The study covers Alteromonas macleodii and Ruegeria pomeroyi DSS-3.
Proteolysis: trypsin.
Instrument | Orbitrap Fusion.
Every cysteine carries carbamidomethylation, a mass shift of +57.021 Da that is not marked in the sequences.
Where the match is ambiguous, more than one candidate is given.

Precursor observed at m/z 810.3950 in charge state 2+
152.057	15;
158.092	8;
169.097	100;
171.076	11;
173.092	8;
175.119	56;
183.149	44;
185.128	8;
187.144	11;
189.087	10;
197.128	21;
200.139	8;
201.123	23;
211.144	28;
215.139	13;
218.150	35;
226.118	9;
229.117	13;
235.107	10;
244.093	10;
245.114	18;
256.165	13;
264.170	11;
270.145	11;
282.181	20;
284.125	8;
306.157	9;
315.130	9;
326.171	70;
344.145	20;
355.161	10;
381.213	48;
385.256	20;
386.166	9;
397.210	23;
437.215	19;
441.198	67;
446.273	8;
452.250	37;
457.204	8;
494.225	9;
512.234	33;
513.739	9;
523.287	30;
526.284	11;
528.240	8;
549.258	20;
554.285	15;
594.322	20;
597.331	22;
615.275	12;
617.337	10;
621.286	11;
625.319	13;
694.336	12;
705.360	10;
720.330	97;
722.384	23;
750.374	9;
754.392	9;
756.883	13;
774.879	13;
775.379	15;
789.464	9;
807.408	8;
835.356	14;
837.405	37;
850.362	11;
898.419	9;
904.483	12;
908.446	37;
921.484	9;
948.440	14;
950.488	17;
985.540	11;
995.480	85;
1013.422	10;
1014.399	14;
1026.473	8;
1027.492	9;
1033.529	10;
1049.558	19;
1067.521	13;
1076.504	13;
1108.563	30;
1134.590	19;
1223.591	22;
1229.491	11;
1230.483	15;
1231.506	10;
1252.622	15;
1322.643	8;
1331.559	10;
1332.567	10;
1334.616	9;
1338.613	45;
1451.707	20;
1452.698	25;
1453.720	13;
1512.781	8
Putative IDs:
#1 APLDDLSADQAAAYAK 0.99
Modified residues: none | Formula: C70H110N18O26 | Error: -5.2 ppm | Matched intensity: 50% | Backbone bonds with an ion: 14 of 15 | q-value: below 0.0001 | Protein match: Uncharacterized protein (SPOA0095, Q5LLD3) | Taxon: Ruegeria pomeroyi
Fragment annotation: 169.097 -> b2, 200.139 -> y2-H2O, 201.123 -> y2-NH3, 218.150 -> y2, 264.170 -> b3-H2O, 282.181 -> b3, 315.130 -> int. ADQ, 326.171 -> int. PLD, 344.145 -> int. LDD, 381.213 -> y3, 386.166 -> int. ADQA, 397.210 -> b4, 441.198 -> int. PLDD, 452.250 -> y4, 494.225 -> b5-H2O, 512.234 -> b5, 523.287 -> y5, 554.285 -> int. PLDDL, 594.322 -> y6, 625.319 -> b6, 694.336 -> b7-H2O, 705.360 -> y7-NH3, 722.384 -> y7, 774.879 -> y15++, 775.379 -> y15++ isotope, 837.405 -> y8, 898.419 -> b9, 908.446 -> y9, 995.480 -> y10, 1026.473 -> b10, 1108.563 -> y11, 1223.591 -> y12, 1338.613 -> y13, 1451.707 -> y14
Likely co-fragmented peptide: LTAGSNGALDPADFDR (2+, m/z 810.39): 175.119 -> y1, 215.139 -> b2, 437.215 -> y3, 720.330 -> y6, 835.356 -> y7, 948.440 -> y8, 1076.504 -> y10